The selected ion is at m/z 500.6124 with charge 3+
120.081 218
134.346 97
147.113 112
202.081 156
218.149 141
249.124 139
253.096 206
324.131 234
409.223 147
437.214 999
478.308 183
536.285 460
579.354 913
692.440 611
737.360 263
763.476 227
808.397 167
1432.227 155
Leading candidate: HDALVSNALTFLAK 0.99
Modifications: none
Chemical formula: C68H110N18O20
Precursor mass error: +0.7 ppm
Share of listed intensity explained: 95%
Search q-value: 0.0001
Protein's organism: Trichoplusia ni
Measured neutral mass: 1498.815 Da
Fragment ions:
b(4)	437.214
y(5)	579.354
y(6)	692.440
b(5)	536.285
b(7)	737.360
b(3)	324.131
y(7)	763.476
immonium F	120.081
b(2)	253.096
y(4)	478.308
b(8)	808.397
int(SN)	202.081
a(4)	409.223
y(2)	218.149
int(TF)	249.124
y(1)	147.113

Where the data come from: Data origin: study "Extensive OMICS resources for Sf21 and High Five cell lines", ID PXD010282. Species listed for the study: Spodoptera frugiperda and Trichoplusia ni. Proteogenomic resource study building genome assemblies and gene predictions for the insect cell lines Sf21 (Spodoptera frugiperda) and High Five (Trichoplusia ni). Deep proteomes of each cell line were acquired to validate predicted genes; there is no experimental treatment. Sample details: strain: High Five; material: cells; extract: tryptic peptides, high pH reversed-phase prefractionated; method: MaxQuant Andromeda peak list, HCD FTMS. Protein cleavage by trypsin. Fragment peaks have been charge-reduced to 1+ wherever their charge could be determined.